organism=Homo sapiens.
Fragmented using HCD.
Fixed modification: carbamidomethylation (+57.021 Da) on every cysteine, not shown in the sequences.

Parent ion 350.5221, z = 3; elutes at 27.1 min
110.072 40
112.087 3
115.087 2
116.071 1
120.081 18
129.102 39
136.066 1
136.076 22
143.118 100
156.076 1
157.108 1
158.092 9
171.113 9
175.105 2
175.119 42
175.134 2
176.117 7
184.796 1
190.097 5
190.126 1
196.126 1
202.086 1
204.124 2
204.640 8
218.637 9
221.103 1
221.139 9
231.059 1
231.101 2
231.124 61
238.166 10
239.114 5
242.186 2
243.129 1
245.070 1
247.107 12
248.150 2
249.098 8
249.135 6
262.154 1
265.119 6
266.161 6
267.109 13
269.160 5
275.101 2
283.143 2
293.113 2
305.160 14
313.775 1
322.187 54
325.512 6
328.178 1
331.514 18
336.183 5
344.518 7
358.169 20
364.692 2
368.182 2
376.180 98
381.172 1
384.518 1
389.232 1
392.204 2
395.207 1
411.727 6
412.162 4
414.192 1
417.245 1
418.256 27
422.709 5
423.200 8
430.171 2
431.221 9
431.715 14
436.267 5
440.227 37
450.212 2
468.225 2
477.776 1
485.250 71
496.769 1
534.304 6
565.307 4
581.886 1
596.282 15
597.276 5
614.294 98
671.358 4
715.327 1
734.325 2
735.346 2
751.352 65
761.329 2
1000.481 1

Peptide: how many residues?
Its length is 8 residues.

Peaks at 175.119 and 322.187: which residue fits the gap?
Subtraction gives 147.068, which matches the residue mass of phenylalanine (F) (147.068).

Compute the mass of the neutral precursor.
Take the m/z, subtract 1.00728, multiply what remains by 3, and you get 1048.544 Da.

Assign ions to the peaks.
{"y1": 175.119, "y2": 322.187, "y3": 485.250, "y3^2+": 243.129, "y4": 614.294, "y5": 751.352, "y5^2+": 376.180, "y6^2+": 440.227, "y7^2+": 496.769, "y7^3+": 331.514, "b2": 171.113, "b4": 436.267, "b4^2+": 218.637, "b5": 565.307, "b6^2+": 364.692, "y1-H2O": 157.108, "y1-NH3": 158.092, "y2-NH3": 305.160, "y3-NH3": 468.225, "y4-H2O": 596.282, "y5-NH3": 734.325, "y6-H2O^2+": 431.221, "y6-NH3^2+": 431.715, "b4-H2O": 418.256, "a2": 143.118, "precursor-H2O^3+": 344.518, "internal KH-CO": 238.166, "internal HE-CO": 239.114, "internal LK": 242.186, "internal HE-H2O": 249.098, "internal EY-CO": 265.119, "internal KH": 266.161, "internal HE": 267.109, "internal EY-H2O": 275.101, "internal EY": 293.113, "internal KHE": 395.207, "internal HEY-H2O": 412.162, "internal HEY": 430.171, "Imm-H": 110.072, "Imm-R-NH3": 112.087, "Imm-F": 120.081, "Imm-Y": 136.076}

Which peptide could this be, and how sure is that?
GLKHEYFR
Certainty: 99%